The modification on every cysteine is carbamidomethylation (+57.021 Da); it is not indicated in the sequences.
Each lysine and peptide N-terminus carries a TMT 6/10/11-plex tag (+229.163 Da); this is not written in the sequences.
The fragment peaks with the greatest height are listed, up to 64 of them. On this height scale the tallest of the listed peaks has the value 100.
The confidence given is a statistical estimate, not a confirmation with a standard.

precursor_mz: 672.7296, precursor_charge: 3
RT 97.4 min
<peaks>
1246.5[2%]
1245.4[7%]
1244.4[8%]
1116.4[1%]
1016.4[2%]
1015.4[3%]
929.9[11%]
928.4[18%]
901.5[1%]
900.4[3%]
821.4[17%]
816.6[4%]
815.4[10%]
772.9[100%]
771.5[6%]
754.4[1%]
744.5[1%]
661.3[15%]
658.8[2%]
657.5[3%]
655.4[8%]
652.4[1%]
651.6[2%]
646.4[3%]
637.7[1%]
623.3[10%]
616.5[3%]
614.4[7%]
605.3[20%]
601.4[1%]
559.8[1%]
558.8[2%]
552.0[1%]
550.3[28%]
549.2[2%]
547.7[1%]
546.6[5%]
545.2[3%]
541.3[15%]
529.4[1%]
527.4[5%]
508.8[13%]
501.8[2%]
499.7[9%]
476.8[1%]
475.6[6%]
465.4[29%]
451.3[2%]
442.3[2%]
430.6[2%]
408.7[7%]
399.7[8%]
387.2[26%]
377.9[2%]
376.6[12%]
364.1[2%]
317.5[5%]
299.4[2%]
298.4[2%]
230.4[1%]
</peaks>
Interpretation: LSVQSAISTQPEAVK
Estimated confidence: high, 99%
Backbone bonds with an ion: 7 of 14
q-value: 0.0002
Residues the ladder does not order: L1-A6, T9-Q10, P11-E12
Peak labels:
ion	m/z
y1	376.6
y2	475.6
y3	546.6
y5	772.9
y5++	387.2
y8++	545.2
b6	815.4
b8++	508.8
b10++	623.3
b13++	771.5
b14++	821.4
b8-H2O++	499.7
b9-H2O++	550.3
y2 isotope	476.8
y3 isotope	547.7
b6 isotope	816.6

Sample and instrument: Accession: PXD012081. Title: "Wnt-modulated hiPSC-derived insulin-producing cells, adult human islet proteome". This one is from Homo sapiens. Sample details: run type: fraction series; material: hiPSC-derived pancreatic endocrine cells and adult pancreatic islets (mixed in TMT pool); extract: basic pH reversed-phase peptide fraction. Protease: trypsin. Instrument and fragmentation method: Orbitrap Fusion, CID. Fragments were measured at unit resolution, so match them within 0.5 m/z.